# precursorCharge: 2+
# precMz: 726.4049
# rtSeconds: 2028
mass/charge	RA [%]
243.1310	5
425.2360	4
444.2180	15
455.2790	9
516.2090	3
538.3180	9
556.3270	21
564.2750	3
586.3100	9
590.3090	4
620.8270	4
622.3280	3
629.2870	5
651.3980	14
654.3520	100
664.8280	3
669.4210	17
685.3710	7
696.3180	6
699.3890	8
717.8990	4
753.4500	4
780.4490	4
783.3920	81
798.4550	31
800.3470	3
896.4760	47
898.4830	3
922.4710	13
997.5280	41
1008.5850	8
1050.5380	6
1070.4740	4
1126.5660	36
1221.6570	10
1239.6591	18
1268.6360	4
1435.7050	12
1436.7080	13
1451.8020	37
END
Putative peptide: LVLETLEPLPGDR (high)
Modified residues: none
Molecular formula: C65H110N16O21
Calculated mass: 1450.8031 Da
Bonds covered: 7 of 12
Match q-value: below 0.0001
Species: Periconia digitata
Measured neutral mass: 1450.795 Da
Fragment ions:
internal-LE: 243.1310
y4: 444.2180
b4: 455.2790
b5-H2O: 538.3180
b5: 556.3270
b6-H2O: 651.3980
y6: 654.3520
b6: 669.4210
parent-NH3^2+: 717.8990
b7-H2O: 780.4490
y7: 783.3920
b7: 798.4550
y8: 896.4760
y9: 997.5280
b9: 1008.5850
y10: 1126.5660
y11-H2O: 1221.6570
y11: 1239.6591
parent: 1451.8020

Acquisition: Sampled organism(s): Periconia digitata. Conditions of this sample: strain: Y3 (CNCM I-4278); material: mycelium. Protease for the digest: trypsin. Instrument | timsTOF Pro.